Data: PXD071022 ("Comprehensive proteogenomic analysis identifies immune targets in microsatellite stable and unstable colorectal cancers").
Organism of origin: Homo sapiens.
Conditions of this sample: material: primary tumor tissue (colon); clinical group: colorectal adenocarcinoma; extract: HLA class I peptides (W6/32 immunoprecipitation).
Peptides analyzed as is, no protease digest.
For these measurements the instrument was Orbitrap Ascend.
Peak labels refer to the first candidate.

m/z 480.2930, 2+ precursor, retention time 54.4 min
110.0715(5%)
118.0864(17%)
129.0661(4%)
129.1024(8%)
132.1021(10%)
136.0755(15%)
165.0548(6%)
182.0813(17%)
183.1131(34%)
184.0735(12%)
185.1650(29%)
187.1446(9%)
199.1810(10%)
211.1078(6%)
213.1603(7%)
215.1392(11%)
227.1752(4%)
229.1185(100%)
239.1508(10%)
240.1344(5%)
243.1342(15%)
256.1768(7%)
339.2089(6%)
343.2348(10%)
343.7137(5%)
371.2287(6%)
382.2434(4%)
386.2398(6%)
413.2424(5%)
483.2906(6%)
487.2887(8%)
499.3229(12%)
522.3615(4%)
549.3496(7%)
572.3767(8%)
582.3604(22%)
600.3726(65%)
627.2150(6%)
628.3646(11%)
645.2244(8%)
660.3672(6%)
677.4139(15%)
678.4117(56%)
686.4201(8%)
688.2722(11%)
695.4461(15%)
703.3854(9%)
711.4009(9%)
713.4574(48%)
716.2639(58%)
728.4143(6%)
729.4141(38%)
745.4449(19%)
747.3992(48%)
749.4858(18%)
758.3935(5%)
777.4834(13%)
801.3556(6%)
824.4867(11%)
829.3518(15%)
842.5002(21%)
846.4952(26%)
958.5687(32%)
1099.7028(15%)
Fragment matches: y1 (118.0864); a2 (187.1446); b2 (215.1392); y2-H2O (229.1185); b3 (343.2348); int. GTVI (371.2287); b4-H2O (382.2434); int. KGTV (386.2398); b8-NH3++ (413.2424); b5-H2O (483.2906); a6 (572.3767); b6-H2O (582.3604); b6 (600.3726); b7-H2O (695.4461); b7 (713.4574); y7-NH3 (728.4143); y7 (745.4449); b8-H2O (824.4867); b8 (842.5002); y8 (846.4952)
Leading candidate: ITKGTVIEV - firm, 99%
Calculated mass: 958.5699 Da
Mass error: +1.6 ppm
Backbone bonds with an ion: 6 of 8
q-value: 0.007
From protein: Ribosome biogenesis protein NSA2 homolog (NSA2, O95478)
Observed mass: 958.571 Da